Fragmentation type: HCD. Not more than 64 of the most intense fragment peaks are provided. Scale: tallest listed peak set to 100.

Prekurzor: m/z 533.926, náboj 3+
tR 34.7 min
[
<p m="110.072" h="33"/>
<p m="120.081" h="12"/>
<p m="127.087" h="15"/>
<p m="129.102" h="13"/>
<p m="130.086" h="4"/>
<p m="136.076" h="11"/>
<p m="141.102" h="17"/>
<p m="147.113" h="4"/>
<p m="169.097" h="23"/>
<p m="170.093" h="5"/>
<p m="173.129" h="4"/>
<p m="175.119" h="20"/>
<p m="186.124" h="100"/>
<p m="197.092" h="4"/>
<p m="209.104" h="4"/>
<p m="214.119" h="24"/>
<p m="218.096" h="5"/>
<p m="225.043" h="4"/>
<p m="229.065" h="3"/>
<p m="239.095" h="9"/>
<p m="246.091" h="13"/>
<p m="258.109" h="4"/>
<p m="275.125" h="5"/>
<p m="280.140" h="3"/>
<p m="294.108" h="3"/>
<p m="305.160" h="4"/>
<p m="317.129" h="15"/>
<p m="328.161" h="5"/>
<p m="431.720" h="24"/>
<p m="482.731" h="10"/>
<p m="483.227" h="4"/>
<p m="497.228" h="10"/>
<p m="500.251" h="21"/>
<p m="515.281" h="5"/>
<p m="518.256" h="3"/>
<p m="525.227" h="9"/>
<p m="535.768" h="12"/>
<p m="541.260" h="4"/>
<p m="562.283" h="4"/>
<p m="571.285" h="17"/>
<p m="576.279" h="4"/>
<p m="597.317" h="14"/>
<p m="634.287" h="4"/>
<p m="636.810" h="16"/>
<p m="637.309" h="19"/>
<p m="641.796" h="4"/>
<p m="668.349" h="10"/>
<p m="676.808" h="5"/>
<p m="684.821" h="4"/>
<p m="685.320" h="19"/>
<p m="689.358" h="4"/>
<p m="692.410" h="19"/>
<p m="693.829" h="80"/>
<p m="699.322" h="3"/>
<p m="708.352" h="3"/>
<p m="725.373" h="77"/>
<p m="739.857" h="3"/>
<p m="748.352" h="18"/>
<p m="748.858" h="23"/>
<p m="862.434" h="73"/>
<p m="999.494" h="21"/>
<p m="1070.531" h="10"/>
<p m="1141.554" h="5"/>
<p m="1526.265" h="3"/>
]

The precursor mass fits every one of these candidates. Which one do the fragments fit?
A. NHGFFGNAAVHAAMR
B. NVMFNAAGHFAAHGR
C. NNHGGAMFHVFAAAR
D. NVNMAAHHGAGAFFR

Candidate D, NVNMAAHHGAGAFFR.

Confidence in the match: confident
Fragment ions:
- imm(H), 110.072
- imm(F), 120.081
- y1, 175.119
- a2, 186.124
- b2-NH3, 197.092
- int(AH), 209.104
- b2, 214.119
- int(NM-CO), 218.096
- int(NM), 246.091
- int(HH), 275.125
- int(AAH), 280.140
- y2-NH3, 305.160
- int(NMA), 317.129
- b3, 328.161
- y8²⁺, 431.720
- y9²⁺, 500.251
- y10²⁺, 535.768
- y11²⁺, 571.285
- y5, 597.317
- y12²⁺, 636.810
- y12²⁺ iso1, 637.309
- y6, 668.349
- y13-NH3²⁺, 685.320
- y13²⁺, 693.829
- y7-NH3, 708.352
- y7, 725.373
- y8, 862.434
- y9, 999.494
- y10, 1070.531